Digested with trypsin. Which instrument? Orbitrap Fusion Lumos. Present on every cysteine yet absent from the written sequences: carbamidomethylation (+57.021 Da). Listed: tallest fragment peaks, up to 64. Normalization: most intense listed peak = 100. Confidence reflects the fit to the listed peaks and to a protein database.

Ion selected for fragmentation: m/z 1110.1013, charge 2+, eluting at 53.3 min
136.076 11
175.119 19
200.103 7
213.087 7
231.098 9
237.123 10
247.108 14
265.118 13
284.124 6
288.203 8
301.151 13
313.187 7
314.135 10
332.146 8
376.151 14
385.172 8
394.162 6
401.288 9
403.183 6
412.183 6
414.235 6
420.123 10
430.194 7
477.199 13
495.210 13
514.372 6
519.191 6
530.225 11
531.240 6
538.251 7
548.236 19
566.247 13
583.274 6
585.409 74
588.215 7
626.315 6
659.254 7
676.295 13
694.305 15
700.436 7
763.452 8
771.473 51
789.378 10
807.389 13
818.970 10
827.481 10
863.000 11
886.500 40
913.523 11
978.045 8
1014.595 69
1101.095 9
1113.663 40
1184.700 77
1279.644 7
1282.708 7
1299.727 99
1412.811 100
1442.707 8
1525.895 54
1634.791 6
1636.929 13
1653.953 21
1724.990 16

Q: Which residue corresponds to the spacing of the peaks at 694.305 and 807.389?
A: The two peaks differ by 113.084; this matches leucine or isoleucine (L/I), residue mass 113.084.

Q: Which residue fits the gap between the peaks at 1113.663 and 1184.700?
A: Measured gap 71.037 versus residue mass 71.037: a match to alanine (A).

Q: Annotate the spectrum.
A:
175.119: y1
288.203: y2
401.288: y3
514.372: y4
585.409: y5
700.436: y6
771.473: y7
886.500: y8
1014.595: y9
1113.663: y10
1184.700: y11
1299.727: y12
1412.811: y13
1525.895: y14
763.452: y14++
1653.953: y15
827.481: y15++
1724.990: y16
863.000: y16++
913.523: y17++
978.045: y18++
265.118: b2
394.162: b3
495.210: b4
566.247: b5
694.305: b6
807.389: b7
1634.791: b15
1282.708: y12-NH3
1636.929: y15-NH3
818.970: y15-NH3++
247.108: b2-H2O
376.151: b3-H2O
477.199: b4-H2O
548.236: b5-H2O
676.295: b6-H2O
789.378: b7-H2O
237.123: a2
538.251: a5
1101.095: precursor-H2O++
200.103: int. AQ
213.087: int. TE-H2O
231.098: int. TE
301.151: int. TAQ
313.187: int. AQL
314.135: int. TET-H2O
332.146: int. TET
403.183: int. TETA
414.235: int. TAQL
430.194: int. ETAQ
136.076: Imm-Y

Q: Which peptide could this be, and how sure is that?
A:
  YTETAQLLDAVKDADALIIR - secure

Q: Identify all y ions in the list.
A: y1, y2, y3, y4, y5, y6, y7, y8, y9, y10, y11, y12, y13, y14, y15, y16, y17 and y18.

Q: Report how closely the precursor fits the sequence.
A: Theoretical m/z 1110.0995; mass error +1.6 ppm.